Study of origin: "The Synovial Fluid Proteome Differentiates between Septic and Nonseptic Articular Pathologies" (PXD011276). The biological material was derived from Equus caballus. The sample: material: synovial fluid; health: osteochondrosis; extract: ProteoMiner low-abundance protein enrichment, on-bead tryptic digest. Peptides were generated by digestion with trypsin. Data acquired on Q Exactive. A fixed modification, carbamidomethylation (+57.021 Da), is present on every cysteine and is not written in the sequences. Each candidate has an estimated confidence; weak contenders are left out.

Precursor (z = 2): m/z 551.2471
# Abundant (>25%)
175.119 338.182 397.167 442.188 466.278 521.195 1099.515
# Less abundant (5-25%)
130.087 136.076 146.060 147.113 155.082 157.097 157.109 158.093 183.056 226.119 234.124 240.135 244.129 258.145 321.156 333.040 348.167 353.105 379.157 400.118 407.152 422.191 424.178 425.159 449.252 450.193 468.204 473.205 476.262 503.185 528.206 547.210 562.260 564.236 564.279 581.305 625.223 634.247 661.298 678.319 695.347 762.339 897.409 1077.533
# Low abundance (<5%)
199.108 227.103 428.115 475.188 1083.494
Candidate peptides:
#1 VGPENDKYR and an aluminium ion in place of three protons (+23.958 Da), position not fixed by the fragments (confidence 90%)
Precursor neutral mass: 1100.480 Da
Fragment ions: 175.119 (y1); 338.182 (y2); 466.278 (y3); 581.305 (y4); 695.347 (y5); 473.205 (y7++); 157.097 (b2); 407.152 (b4); 521.195 (b5); 157.109 (y1-H2O); 158.093 (y1-NH3); 321.156 (y2-NH3); 449.252 (y3-NH3); 564.279 (y4-NH3); 678.319 (y5-NH3); 503.185 (b5-H2O); 379.157 (a4); 155.082 (GP internal); 244.129 (DK internal); 136.076 (imm Y)